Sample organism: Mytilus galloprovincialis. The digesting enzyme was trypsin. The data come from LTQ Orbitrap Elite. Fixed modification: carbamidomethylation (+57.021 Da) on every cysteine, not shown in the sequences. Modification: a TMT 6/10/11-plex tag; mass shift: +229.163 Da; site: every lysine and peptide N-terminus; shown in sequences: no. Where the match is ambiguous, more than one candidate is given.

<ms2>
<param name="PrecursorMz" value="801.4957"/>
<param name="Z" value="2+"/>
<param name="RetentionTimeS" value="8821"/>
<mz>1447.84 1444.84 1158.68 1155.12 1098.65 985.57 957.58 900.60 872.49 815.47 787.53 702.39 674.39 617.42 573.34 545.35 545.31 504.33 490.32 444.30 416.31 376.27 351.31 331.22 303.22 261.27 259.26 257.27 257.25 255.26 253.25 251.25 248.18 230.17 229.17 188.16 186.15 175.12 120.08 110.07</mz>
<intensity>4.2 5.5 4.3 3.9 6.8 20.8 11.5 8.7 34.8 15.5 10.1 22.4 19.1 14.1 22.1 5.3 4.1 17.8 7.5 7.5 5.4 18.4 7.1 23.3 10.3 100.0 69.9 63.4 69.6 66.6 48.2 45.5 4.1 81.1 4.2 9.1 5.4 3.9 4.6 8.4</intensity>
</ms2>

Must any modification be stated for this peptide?
No, none.

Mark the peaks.
376.27,y1 +K
504.33,y2 +Q
617.42,y3 +L
787.53,y5 +GL
900.60,y6 +L
1158.68,y8 +EE
331.22,b1 +T
444.30,b2 +L
573.34,b3 +E
702.39,b4 +E
815.47,b5 +L
872.49,b6 +G
985.57,b7 +L
1098.65,b8 +L
303.22,a1
416.31,a2
545.35,a3
674.39,a4
957.58,a7
230.17,intact tag

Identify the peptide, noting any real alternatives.
* TLEELGLLQK, high